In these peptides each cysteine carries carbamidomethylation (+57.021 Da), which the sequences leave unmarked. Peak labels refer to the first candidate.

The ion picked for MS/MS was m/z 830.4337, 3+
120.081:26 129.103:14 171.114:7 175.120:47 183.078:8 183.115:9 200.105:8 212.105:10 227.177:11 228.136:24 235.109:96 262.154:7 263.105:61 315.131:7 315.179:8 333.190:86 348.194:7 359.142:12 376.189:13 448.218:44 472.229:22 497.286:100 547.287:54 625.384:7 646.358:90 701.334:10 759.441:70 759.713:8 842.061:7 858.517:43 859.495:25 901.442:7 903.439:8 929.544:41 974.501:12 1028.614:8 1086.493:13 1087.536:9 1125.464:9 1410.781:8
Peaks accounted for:
* 235.109 = a2
* 646.358 = y6
* 333.190 = y3
* 759.441 = y7
* 263.105 = b2
* 547.287 = y5
* 175.120 = y1
* 448.218 = y4
* 858.517 = y8
* 929.544 = y9
* 120.081 = Imm-F
* 472.229 = int(IPNM[+15.9949])
* 376.189 = b3
* 359.142 = int(PNM[+15.9949])
* 212.105 = int(PN)
* 1028.614 = y10
* 200.105 = int(AQ)
* 315.179 = y3-H2O
* 348.194 = a3
* 315.131 = int(QAD)
* 262.154 = y2
* 171.114 = int(VA)
Candidates, best first:
* DFIPNM[+15.9949]ITGAAQADVAVLVVDASR, 0.99
Modified residues: oxidation on M6; Calculated monoisotopic mass: 2488.2632 Da; Share of listed intensity explained: 73%; Neutral mass: 2488.279 Da; Residues whose order the peaks leave open: D1-F2, P4-D14

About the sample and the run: The origin of the sample is Homo sapiens. Peptides were generated by digestion with trypsin. Fragment ions were generated by HCD.